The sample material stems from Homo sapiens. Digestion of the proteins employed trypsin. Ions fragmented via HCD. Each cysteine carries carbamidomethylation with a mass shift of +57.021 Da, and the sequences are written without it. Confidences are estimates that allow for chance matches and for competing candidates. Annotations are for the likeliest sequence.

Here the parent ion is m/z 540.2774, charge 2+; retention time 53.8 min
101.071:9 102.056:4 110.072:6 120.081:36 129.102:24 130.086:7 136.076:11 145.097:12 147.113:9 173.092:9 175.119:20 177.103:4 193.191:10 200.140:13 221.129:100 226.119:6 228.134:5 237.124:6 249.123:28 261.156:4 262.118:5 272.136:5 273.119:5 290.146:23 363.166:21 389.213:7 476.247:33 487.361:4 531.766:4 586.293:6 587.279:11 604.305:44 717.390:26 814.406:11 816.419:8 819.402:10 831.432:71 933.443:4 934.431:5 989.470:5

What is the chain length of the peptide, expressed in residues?
9 residues in total.

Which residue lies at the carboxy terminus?
Arginine, written R.

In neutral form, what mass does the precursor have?
Neutral mass = 2 × (m/z − 1.00728) = 1078.540 Da.

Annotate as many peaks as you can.
175.119 -> y1; 290.146 -> y2; 389.213 -> y3; 717.390 -> y6; 831.432 -> y7; 249.123 -> b2; 363.166 -> b3; 476.247 -> b4; 604.305 -> b5; 272.136 -> y2-H2O; 273.119 -> y2-NH3; 814.406 -> y7-NH3; 586.293 -> b5-H2O; 587.279 -> b5-NH3; 221.129 -> a2; 531.766 -> parent-NH3²⁺; 200.140 -> int NI-CO; 228.134 -> int NI; 262.118 -> int FN; 101.071 -> imm. Q; 120.081 -> imm. F

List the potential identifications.
TFNIQSVN(deam)R (prob. 0.99)

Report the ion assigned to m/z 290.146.
mz=290.146; ion=y2; description=the last 2 residues (NR), charge 1+

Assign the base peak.
It is a2 at m/z 221.129: the first 2 residues (TF), charge 1+, minus CO.

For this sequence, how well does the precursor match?
The calculated m/z is 540.2776, so the error is -0.4 ppm.

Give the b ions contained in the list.
b2, b3, b4 and b5.